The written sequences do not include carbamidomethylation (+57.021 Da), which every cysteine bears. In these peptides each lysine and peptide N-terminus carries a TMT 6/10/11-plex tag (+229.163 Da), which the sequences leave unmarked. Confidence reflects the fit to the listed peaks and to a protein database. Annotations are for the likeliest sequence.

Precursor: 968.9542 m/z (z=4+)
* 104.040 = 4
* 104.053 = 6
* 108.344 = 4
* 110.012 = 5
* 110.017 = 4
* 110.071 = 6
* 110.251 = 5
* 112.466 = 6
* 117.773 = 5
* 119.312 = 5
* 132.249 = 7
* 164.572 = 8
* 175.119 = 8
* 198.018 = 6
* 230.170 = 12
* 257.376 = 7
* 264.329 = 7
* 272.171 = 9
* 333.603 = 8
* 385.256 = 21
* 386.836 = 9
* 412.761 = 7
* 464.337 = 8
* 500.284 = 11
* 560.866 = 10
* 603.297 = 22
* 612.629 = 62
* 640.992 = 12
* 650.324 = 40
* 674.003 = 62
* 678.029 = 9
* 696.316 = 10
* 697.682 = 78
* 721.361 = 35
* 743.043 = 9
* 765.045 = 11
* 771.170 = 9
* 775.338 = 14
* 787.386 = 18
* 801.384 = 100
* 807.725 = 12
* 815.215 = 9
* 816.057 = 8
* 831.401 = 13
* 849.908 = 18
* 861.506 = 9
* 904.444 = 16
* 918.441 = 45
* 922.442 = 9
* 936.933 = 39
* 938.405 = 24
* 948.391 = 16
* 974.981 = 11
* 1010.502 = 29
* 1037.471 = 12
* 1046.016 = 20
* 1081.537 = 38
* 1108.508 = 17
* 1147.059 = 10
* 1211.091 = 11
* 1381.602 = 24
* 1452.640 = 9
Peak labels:
- 175.119: y1+
- 272.171: y2+
- 385.256: y3+
- 500.284: y4+
- 775.338: y6+
- 938.405: y7+
- 1037.471: y8+
- 1108.508: y9+
- 1381.602: y12+
- 1452.640: y13+
- 948.391: b6+
- 696.316: b10++
- 801.384: b12++
- 849.908: b13++
- 918.441: b14++
- 612.629: b14+++
- 974.981: b15++
- 650.324: b15+++
- 1010.502: b16++
- 674.003: b16+++
- 1046.016: b17++
- 697.682: b17+++
- 1081.537: b18++
- 721.361: b18+++
- 1147.059: b19++
- 765.045: b19+++
- 1211.091: b20++
- 807.725: b20+++
- 831.401: b21+++
- 922.442: b24+++
- 104.053: imm(M)
- 110.071: imm(H)
- 230.170: whole tag
Candidates, best first: {"GQCEEDMVGRPLPHLAAAMQASGEAVYCDDIPR": 0.99}
Modified residues: only the fixed ones; Chemical formula: C159[13C]4H259N46[15N]O54S4; Monoisotopic mass: 3871.7953 Da; Mass error: -2.0 ppm; Cleavages seen: 20 of 32; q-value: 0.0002; Protein's organism: Felis catus; Stretches of unproven order: G1-D6, M7-R10, P11-L12, S22-E24, C28-D29

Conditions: Organism(s): Felis catus. Conditions of this sample: material: kidney medulla. The protease used was trypsin. Instrument for these spectra: Orbitrap Fusion Lumos.